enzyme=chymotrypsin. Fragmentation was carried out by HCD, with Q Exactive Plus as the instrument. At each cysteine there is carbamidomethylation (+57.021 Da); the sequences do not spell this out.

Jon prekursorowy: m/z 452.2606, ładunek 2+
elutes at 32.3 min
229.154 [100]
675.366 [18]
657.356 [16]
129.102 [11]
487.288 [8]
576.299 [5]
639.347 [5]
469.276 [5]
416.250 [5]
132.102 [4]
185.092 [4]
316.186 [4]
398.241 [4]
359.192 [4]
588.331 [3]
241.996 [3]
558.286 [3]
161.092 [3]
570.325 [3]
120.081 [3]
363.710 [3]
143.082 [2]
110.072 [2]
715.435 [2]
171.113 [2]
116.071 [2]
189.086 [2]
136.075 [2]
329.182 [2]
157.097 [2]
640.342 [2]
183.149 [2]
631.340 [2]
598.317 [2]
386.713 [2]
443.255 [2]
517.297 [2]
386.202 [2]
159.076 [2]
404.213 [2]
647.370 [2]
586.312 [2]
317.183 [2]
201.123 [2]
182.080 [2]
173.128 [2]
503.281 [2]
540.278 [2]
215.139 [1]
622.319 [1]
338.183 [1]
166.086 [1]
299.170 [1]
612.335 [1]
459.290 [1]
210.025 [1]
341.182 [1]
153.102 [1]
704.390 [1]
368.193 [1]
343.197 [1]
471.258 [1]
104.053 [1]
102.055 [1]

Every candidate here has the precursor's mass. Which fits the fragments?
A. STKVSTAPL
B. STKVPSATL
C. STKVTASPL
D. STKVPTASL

C, i.e. STKVTASPL.

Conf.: high
Fragment annotation: 229.154 (y2); 675.366 (b7); 657.356 (b7-H2O); 416.250 (b4); 132.102 (y1); 185.092 (int SP); 316.186 (y3); 398.241 (b4-H2O); 359.192 (int VTAS); 588.331 (b6); 161.092 (a2); 570.325 (b6-H2O); 715.435 (y7); 189.086 (b2); 329.182 (b7-H2O++); 157.097 (int SP-CO); 386.713 (b8++); 443.255 (prec-H2O++); 517.297 (b5); 159.076 (int AS); 647.370 (a7); 317.183 (b3); 201.123 (int VT); 173.128 (int VT-CO); 338.183 (b7++); 299.170 (b3-H2O)